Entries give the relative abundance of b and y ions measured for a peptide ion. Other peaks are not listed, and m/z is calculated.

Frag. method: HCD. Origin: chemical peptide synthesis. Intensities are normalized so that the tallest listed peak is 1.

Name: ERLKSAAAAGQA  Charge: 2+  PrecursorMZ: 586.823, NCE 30
* m/z 218.114, i 0.146, label y2
* m/z 275.135, i 0.171, label y3
* m/z 346.172, i 0.098, label y4
* m/z 414.240, i 0.146, label b8++
* m/z 449.759, i 0.342, label b9++
* m/z 478.270, i 0.171, label b10++
* m/z 542.299, i 1.000, label b11++
* m/z 756.436, i 0.268, label b7
* m/z 827.473, i 0.390, label b8
* m/z 898.510, i 0.415, label b9
* m/z 955.532, i 0.415, label b10

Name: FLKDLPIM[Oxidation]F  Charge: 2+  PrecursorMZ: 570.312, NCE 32
* m/z 166.086, i 0.330, label y1
* m/z 261.160, i 0.190, label b2
* m/z 313.122, i 1.000, label y2
* m/z 357.713, i 0.530, label b6++
* m/z 389.255, i 0.050, label b3
* m/z 426.206, i 0.040, label y3
* m/z 487.773, i 0.070, label b8++
* m/z 504.282, i 0.290, label b4
* m/z 523.258, i 0.420, label y4
* m/z 617.366, i 0.780, label b5
* m/z 714.419, i 0.410, label b6
* m/z 827.503, i 0.770, label b7
* m/z 879.464, i 0.290, label y7
* m/z 974.538, i 0.080, label b8
* m/z 992.549, i 0.080, label y8

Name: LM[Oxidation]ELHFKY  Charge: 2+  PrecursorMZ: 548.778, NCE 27
* m/z 182.081, i 1.000, label y1
* m/z 261.127, i 0.200, label b2
* m/z 310.176, i 0.290, label y2
* m/z 390.169, i 0.190, label b3
* m/z 457.245, i 0.200, label y3
* m/z 458.241, i 0.440, label b7++
* m/z 492.236, i 0.330, label y7++
* m/z 503.253, i 0.090, label b4
* m/z 594.303, i 0.230, label y4
* m/z 640.312, i 0.220, label b5
* m/z 707.388, i 0.150, label y5
* m/z 787.381, i 0.210, label b6
* m/z 836.430, i 0.570, label y6
* m/z 915.476, i 0.580, label b7
* m/z 983.466, i 0.230, label y7

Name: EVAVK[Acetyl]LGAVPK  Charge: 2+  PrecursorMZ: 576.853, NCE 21
* m/z 147.113, i 0.030, label y1
* m/z 229.118, i 0.120, label b2
* m/z 244.166, i 1.000, label y2
* m/z 300.155, i 0.090, label b3
* m/z 343.234, i 0.090, label y3
* m/z 377.745, i 0.030, label y7++
* m/z 399.224, i 0.050, label b4
* m/z 414.271, i 0.030, label y4
* m/z 427.279, i 0.080, label y8++
* m/z 462.797, i 0.200, label y9++
* m/z 471.293, i 0.180, label y5
* m/z 512.332, i 0.020, label y10++
* m/z 569.329, i 0.050, label b5
* m/z 584.377, i 0.210, label y6
* m/z 682.413, i 0.050, label b6
* m/z 739.435, i 0.030, label b7
* m/z 754.482, i 0.280, label y7
* m/z 810.472, i 0.110, label b8
* m/z 853.551, i 0.130, label y8
* m/z 909.540, i 0.420, label b9
* m/z 924.588, i 0.270, label y9
* m/z 1006.593, i 0.010, label b10

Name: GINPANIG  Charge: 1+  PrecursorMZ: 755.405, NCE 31
* m/z 171.113, i 0.119, label b2
* m/z 285.156, i 0.491, label b3
* m/z 382.208, i 0.271, label b4
* m/z 453.246, i 0.373, label b5
* m/z 471.256, i 1.000, label y5
* m/z 567.289, i 0.322, label b6
* m/z 680.373, i 0.254, label b7

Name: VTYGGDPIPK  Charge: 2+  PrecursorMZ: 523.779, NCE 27
* m/z 147.113, i 0.020, label y1
* m/z 201.123, i 0.540, label b2
* m/z 244.166, i 0.350, label y2
* m/z 421.208, i 0.020, label b4
* m/z 423.721, i 0.360, label y8++
* m/z 454.302, i 0.320, label y4
* m/z 474.245, i 0.110, label y9++
* m/z 569.329, i 0.010, label y5
* m/z 593.257, i 0.040, label b6
* m/z 626.351, i 0.100, label y6
* m/z 683.372, i 0.610, label y7
* m/z 803.393, i 0.030, label b8
* m/z 846.436, i 1.000, label y8
* m/z 947.483, i 0.180, label y9

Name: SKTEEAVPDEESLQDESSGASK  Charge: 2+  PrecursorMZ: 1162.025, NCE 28
* m/z 216.134, i 0.030, label b2
* m/z 234.145, i 0.020, label y2
* m/z 362.203, i 0.030, label y4
* m/z 446.225, i 0.050, label b4
* m/z 449.235, i 0.020, label y5
* m/z 536.267, i 0.030, label y6
* m/z 575.267, i 0.030, label b5
* m/z 646.304, i 0.090, label b6
* m/z 665.310, i 0.070, label y7
* m/z 745.373, i 0.490, label b7
* m/z 780.337, i 0.060, label y8
* m/z 842.425, i 0.020, label b8
* m/z 908.396, i 0.030, label y9
* m/z 957.452, i 0.030, label b9
* m/z 1108.512, i 0.060, label y11
* m/z 1237.554, i 0.030, label y12
* m/z 1366.597, i 0.060, label y13
* m/z 1481.624, i 0.020, label y14
* m/z 1543.712, i 0.030, label b14
* m/z 1578.677, i 1.000, label y15
* m/z 1658.739, i 0.020, label b15
* m/z 1677.745, i 0.090, label y16
* m/z 1748.782, i 0.060, label y17
* m/z 1877.825, i 0.030, label y18

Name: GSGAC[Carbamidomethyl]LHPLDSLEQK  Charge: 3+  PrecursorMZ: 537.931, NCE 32
* m/z 145.061, i 0.490, label b2
* m/z 147.113, i 0.170, label y1
* m/z 202.082, i 0.040, label b3
* m/z 259.153, i 0.030, label y4++
* m/z 273.119, i 0.050, label b4
* m/z 275.171, i 0.220, label y2
* m/z 404.214, i 0.080, label y3
* m/z 465.251, i 0.270, label y8++
* m/z 533.780, i 0.280, label y9++
* m/z 590.322, i 0.100, label y10++
* m/z 604.330, i 0.180, label y5
* m/z 670.337, i 0.660, label y11++
* m/z 683.293, i 0.020, label b7
* m/z 705.856, i 0.340, label y12++
* m/z 719.357, i 0.180, label y6
* m/z 734.367, i 1.000, label y13++
* m/z 832.441, i 0.090, label y7
* m/z 929.494, i 0.930, label y8
* m/z 1066.553, i 0.140, label y9
* m/z 1179.637, i 0.020, label y10

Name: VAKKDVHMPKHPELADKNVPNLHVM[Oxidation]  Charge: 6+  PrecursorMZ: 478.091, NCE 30
* m/z 143.106, i 0.050, label b4+++
* m/z 166.053, i 1.000, label y1
* m/z 171.113, i 0.410, label b2
* m/z 258.136, i 0.090, label y4++
* m/z 265.122, i 0.680, label y2
* m/z 299.208, i 0.070, label b3
* m/z 363.684, i 0.750, label y6++
* m/z 389.732, i 0.750, label b7++
* m/z 402.181, i 0.810, label y3
* m/z 413.218, i 0.070, label y7++
* m/z 424.573, i 0.310, label b11+++
* m/z 427.303, i 0.120, label b4
* m/z 455.252, i 0.710, label b8++
* m/z 456.924, i 0.100, label b12+++
* m/z 499.938, i 0.720, label b13+++
* m/z 503.779, i 0.360, label b9++
* m/z 515.265, i 0.830, label y4
* m/z 531.608, i 0.160, label y14+++
* m/z 534.287, i 0.120, label y9++
* m/z 537.633, i 0.170, label b14+++
* m/z 542.330, i 0.950, label b5
* m/z 561.312, i 0.540, label b15+++
* m/z 567.826, i 0.210, label b10++
* m/z 577.294, i 0.060, label y15+++
* m/z 591.800, i 0.070, label y10++
* m/z 599.654, i 0.580, label b16+++
* m/z 629.308, i 0.540, label y5
* m/z 636.356, i 0.490, label b11++
* m/z 642.352, i 0.670, label b17+++
* m/z 680.367, i 0.290, label b18+++
* m/z 683.861, i 0.120, label y12++
* m/z 713.389, i 0.160, label b19+++
* m/z 726.360, i 0.900, label y6
* m/z 749.403, i 0.120, label b13++
* m/z 778.457, i 0.130, label b7
* m/z 783.755, i 0.090, label b21+++
* m/z 805.945, i 0.070, label b14++
* m/z 825.429, i 0.070, label y7
* m/z 841.464, i 0.120, label b15++
* m/z 898.977, i 0.250, label b16++
* m/z 909.497, i 0.170, label b8
* m/z 963.025, i 0.050, label b17++

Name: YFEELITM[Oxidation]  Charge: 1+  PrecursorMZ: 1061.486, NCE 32
* m/z 166.053, i 0.310, label y1
* m/z 267.101, i 0.990, label y2
* m/z 311.139, i 0.730, label b2
* m/z 380.185, i 0.120, label y3
* m/z 440.182, i 0.630, label b3
* m/z 493.269, i 0.040, label y4
* m/z 569.224, i 1.000, label b4
* m/z 682.308, i 0.450, label b5
* m/z 795.392, i 0.060, label b6

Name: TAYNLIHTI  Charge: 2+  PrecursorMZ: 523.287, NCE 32
* m/z 132.102, i 0.100, label y1
* m/z 173.092, i 0.720, label b2
* m/z 233.150, i 0.110, label y2
* m/z 336.155, i 0.060, label b3
* m/z 370.208, i 1.000, label y3
* m/z 437.245, i 0.030, label y7++
* m/z 450.198, i 0.050, label b4
* m/z 483.293, i 0.210, label y4
* m/z 563.282, i 0.050, label b5
* m/z 596.377, i 0.210, label y5
* m/z 676.366, i 0.030, label b6
* m/z 710.420, i 0.420, label y6
* m/z 813.425, i 0.030, label b7
* m/z 873.483, i 0.590, label y7
* m/z 914.473, i 0.020, label b8
* m/z 944.520, i 0.070, label y8

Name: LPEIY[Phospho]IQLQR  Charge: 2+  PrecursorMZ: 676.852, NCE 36
* m/z 175.119, i 0.310, label y1
* m/z 211.144, i 0.240, label b2
* m/z 303.178, i 0.230, label y2
* m/z 340.187, i 0.510, label b3
* m/z 416.262, i 0.310, label y3
* m/z 453.271, i 0.040, label b4
* m/z 507.263, i 0.100, label y7++
* m/z 544.320, i 0.440, label y4
* m/z 620.310, i 1.000, label y9++
* m/z 657.404, i 0.530, label y5
* m/z 696.300, i 0.140, label b5
* m/z 809.384, i 0.020, label b6
* m/z 900.434, i 0.970, label y6
* m/z 937.443, i 0.030, label b7
* m/z 1013.518, i 0.920, label y7
* m/z 1142.561, i 0.200, label y8
* m/z 1239.613, i 0.140, label y9